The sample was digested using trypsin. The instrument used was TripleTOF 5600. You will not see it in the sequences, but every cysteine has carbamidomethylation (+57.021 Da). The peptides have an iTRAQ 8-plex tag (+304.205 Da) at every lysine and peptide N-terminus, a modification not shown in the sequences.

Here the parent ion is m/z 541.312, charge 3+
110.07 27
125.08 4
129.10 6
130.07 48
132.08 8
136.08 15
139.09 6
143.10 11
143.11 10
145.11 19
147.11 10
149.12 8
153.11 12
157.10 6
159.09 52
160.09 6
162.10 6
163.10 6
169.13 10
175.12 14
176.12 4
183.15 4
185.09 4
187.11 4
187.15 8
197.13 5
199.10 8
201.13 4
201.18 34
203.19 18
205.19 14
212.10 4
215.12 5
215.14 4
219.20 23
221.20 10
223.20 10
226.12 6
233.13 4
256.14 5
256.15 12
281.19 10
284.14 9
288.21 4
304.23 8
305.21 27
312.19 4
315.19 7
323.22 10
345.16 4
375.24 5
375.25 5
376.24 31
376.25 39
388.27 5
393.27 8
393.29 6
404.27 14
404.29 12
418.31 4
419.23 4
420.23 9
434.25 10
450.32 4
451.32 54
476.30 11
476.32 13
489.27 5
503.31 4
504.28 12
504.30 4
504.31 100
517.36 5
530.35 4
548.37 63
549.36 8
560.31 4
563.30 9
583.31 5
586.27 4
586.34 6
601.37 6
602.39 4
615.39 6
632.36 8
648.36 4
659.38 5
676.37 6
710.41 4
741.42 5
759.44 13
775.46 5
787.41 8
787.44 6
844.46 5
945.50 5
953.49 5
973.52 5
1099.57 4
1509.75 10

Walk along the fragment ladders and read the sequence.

Precursor (3+) at m/z 541.312: neutral mass 1620.914 Da.

Series: b; read from: N-terminus; start: a proton (1.007):
b1 376.25: +375.24 = A with the terminal +304.21
b2 504.31: +128.06 = Q
b3 601.37: +97.06 = P
b4 787.44: +186.07 = W
b5 973.52: +186.08 = W
From the last b ion to the whole peptide (MH+, less water): 630.39 = an unresolved gap

Reading, N- to C-terminus: AQPWW[630.39 Da] (unresolved stretches are given as masses).

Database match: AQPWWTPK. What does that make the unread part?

Gap 630.39 -> TPK[+304.2054] (630.401)
Whole peptide: calculated 1620.924 Da, measured 1620.914.

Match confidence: 99%
What each peak is: b2 (504.31) | y2 (548.37) | y1 (451.32) | imm(W) (159.09) | b1 (376.25) | tag ion (305.21) | a2 (476.32) | b4 (787.44) | b3 (601.37) | b5 (973.52)